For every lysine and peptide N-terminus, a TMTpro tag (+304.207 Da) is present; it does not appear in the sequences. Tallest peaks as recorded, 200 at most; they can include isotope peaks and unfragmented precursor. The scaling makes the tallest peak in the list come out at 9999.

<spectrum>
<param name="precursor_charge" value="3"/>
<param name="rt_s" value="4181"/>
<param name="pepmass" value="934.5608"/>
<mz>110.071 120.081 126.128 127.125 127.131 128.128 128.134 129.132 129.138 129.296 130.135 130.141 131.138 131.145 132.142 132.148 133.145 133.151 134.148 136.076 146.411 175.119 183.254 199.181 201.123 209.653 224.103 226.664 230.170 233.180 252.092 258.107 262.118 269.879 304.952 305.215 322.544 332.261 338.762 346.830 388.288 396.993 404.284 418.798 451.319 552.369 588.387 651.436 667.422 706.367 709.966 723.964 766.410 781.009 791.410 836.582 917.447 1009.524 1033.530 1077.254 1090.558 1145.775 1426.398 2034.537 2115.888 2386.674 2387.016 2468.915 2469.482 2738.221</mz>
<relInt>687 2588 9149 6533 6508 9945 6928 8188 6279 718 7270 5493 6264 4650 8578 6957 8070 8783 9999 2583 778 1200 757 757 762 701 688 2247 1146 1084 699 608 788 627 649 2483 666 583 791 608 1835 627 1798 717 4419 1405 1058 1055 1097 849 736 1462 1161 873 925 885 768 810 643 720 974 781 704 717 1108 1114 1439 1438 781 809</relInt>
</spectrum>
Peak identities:
y_1 +K 451.32
y_3 +TV 651.44
b_1 +V 404.28
b_2 +K 836.58
b_2(2+) 418.80
b_5(2+) +IPE 588.39
b_7(2+) +GT 667.42
b_8(2+) +I 723.96
intact tag 305.22
reporter 126.13
reporter 127.13
reporter 127.13
reporter 128.13
reporter 128.13
reporter 129.13
reporter 129.14
reporter 130.14
reporter 130.14
reporter 131.14
reporter 131.15
reporter 132.14
reporter 132.15
reporter 133.15
reporter 133.15
reporter 134.15
Best match: VKIPEGTILTMDMLTVK 90%
Mods: only the fixed ones; Elemental formula: C108[13C]21H224N22[15N]6O34S2; Mass error: -0.8 ppm; Backbone bonds with an ion: 7 of 16; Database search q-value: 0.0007; Source protein: N-acetylneuraminate-9-phosphate synthase (NANS, Q9NR45); Residues whose order the peaks leave open: I3-E5, G6-T7, L9-L14, T15-V16

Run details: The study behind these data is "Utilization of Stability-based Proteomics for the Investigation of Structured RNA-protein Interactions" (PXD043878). The sample was obtained from Homo sapiens. Recorded for this sample: strain: LNCaP; material: nuclear lysate. The digest was prepared with trypsin. The instrument in this experiment was Orbitrap Exploris 480; ions were fragmented by HCD.